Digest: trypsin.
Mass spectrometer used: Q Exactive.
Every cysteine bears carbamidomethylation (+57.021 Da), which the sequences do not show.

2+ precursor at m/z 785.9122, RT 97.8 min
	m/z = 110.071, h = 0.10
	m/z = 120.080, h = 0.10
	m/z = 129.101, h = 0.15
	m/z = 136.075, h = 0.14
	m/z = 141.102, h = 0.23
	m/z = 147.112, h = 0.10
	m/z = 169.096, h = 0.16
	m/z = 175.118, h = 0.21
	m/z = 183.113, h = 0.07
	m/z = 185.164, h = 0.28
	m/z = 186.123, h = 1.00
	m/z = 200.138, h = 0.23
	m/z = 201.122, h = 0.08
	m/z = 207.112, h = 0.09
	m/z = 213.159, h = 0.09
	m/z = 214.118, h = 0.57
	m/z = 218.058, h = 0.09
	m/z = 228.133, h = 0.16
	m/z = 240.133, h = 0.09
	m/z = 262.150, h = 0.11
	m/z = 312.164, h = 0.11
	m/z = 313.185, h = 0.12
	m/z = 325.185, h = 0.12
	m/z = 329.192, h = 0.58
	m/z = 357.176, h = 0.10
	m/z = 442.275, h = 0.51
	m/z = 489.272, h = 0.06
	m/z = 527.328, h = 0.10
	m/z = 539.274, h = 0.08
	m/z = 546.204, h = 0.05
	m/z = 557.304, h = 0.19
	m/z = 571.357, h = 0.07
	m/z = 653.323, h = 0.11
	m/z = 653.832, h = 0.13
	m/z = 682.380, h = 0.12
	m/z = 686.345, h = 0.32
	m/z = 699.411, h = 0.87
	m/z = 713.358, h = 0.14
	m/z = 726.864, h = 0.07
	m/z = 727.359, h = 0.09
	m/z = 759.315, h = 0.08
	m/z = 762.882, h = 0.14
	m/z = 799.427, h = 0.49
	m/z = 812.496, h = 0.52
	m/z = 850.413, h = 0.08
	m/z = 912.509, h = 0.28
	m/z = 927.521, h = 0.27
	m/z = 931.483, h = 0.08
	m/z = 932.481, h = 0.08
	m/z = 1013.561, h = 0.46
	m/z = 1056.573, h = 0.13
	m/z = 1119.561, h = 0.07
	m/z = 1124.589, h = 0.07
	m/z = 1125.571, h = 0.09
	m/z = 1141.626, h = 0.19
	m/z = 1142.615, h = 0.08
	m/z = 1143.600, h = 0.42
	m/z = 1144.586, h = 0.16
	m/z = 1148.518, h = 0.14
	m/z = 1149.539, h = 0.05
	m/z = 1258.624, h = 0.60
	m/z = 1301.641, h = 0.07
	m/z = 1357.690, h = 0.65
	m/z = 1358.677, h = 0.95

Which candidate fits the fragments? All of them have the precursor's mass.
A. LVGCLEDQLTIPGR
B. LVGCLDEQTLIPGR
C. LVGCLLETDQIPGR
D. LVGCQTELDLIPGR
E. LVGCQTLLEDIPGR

Best fit: E
For the b and y ions, the match counts are 7 for A, 7 for B, 7 for C, 9 for D and 12 for E.

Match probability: 99%
What each peak is: 175.118 is y_1; 185.164 is a_2; 213.159 is b_2; 312.164 is y_3-NH3; 329.192 is y_3; 442.275 is y_4; 557.304 is y_5; 686.345 is y_6; 799.427 is y_7; 912.509 is y_8; 1013.561 is y_9; 1124.589 is y_10-NH3; 1141.626 is y_10; 1301.641 is y_11; 1358.677 is y_12